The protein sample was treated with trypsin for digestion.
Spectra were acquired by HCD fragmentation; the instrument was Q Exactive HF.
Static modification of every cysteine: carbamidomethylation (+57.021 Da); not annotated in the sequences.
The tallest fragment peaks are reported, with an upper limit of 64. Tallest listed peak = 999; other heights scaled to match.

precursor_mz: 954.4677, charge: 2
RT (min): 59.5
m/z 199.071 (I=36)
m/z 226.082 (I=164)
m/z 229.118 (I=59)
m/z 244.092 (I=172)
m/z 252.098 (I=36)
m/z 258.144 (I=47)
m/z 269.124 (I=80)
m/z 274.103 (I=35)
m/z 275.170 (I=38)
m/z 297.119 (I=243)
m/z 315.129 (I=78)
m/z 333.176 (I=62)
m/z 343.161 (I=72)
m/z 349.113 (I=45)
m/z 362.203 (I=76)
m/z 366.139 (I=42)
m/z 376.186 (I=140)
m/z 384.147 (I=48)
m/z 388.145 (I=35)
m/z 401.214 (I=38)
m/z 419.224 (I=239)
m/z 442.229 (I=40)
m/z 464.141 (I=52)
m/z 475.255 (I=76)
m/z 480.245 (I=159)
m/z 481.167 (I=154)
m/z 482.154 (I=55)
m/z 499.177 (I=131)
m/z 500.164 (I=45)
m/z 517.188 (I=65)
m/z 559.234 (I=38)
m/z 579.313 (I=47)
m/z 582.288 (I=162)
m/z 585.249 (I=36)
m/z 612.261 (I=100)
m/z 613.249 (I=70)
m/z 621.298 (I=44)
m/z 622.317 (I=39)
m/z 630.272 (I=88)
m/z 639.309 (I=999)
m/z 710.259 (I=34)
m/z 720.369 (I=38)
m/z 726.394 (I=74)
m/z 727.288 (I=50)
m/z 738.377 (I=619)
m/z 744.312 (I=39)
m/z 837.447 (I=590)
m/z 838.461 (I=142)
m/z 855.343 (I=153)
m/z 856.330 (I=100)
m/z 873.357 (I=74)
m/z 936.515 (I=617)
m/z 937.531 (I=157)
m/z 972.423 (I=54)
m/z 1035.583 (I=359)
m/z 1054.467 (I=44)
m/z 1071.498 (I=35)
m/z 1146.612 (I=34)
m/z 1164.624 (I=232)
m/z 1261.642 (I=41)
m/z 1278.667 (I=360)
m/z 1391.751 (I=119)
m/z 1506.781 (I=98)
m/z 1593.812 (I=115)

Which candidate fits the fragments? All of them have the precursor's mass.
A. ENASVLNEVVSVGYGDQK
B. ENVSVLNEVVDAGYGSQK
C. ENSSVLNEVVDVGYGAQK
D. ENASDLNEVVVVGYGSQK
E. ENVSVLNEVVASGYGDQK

Option: D; peptide: ENASDLNEVVVVGYGSQK. Match counts for b and y ions: 5 for A, 7 for B, 2 for C, 22 for D and 3 for E.

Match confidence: 99%
Peaks accounted for: 275.170 y2, 362.203 y3, 419.224 y4, 582.288 y5, 639.309 y6, 738.377 y7, 837.447 y8, 936.515 y9, 1035.583 y10, 1164.624 y11, 1278.667 y12, 1391.751 y13, 1506.781 y14, 1593.812 y15, 244.092 b2, 315.129 b3, 517.188 b5, 630.272 b6, 744.312 b7, 873.357 b8, 972.423 b9, 1071.498 b10, 258.144 y2-NH3, 401.214 y4-H2O, 621.298 y6-H2O, 720.369 y7-H2O, 1146.612 y11-H2O, 1261.642 y12-NH3, 226.082 b2-H2O, 297.119 b3-H2O, 384.147 b4-H2O, 499.177 b5-H2O, 500.164 b5-NH3, 612.261 b6-H2O, 613.249 b6-NH3, 727.288 b7-NH3, 855.343 b8-H2O, 856.330 b8-NH3, 1054.467 b10-NH3, 229.118 int. DL, 274.103 int. ASD, 343.161 int. DLN, 388.145 int. NASD, 442.229 int. NEVV